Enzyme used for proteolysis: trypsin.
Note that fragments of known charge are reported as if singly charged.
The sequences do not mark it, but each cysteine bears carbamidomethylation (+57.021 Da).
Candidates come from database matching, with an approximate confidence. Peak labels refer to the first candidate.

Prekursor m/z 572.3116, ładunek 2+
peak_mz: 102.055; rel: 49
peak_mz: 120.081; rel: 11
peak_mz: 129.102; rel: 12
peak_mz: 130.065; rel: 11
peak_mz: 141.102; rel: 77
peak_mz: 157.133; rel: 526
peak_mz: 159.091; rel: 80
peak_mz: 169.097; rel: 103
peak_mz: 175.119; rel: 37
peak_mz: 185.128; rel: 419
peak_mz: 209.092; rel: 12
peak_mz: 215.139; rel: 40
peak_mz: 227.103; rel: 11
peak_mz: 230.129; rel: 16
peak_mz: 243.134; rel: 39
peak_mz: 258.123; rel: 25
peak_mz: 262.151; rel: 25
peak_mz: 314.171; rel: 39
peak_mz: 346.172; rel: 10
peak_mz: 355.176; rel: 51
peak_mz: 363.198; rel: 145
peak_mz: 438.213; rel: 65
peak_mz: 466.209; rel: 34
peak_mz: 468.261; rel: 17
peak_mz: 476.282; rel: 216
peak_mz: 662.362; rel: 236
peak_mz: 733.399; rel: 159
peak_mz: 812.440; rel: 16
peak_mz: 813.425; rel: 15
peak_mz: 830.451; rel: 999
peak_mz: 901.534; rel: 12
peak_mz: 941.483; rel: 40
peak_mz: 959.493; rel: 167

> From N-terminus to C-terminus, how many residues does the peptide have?
Residue count: 10.

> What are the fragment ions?
175.12 is y1 | 262.15 is y2 | 363.20 is y3 | 476.28 is y4 | 662.36 is y5 | 733.40 is y6 | 830.45 is y7 | 959.49 is y8 | 185.13 is b2 | 314.17 is b3 | 346.17 is y3-NH3 | 812.44 is y7-H2O | 813.43 is y7-NH3 | 941.48 is y8-H2O | 157.13 is a2 | 141.10 is internal-PA-CO | 169.10 is internal-PA | 209.09 is internal-EP-H2O | 215.14 is internal-IT | 227.10 is internal-EP | 230.13 is internal-AW-CO | 243.13 is internal-LE | 258.12 is internal-AW | 355.18 is internal-PAW | 468.26 is internal-PAWI | 102.06 is imm. E | 159.09 is imm. W

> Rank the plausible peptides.
ALEPAWITSR, 99%

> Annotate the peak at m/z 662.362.
The peak at m/z 662.362 comes from y5, that is, the last 5 residues (WITSR), charge 1+.

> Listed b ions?
b2 and b3.

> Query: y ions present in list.
y1, y2, y3, y4, y5, y6, y7 and y8.

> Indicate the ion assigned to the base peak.
The peak at m/z 830.451 is the ion y7, which here means the last 7 residues (PAWITSR), charge 1+.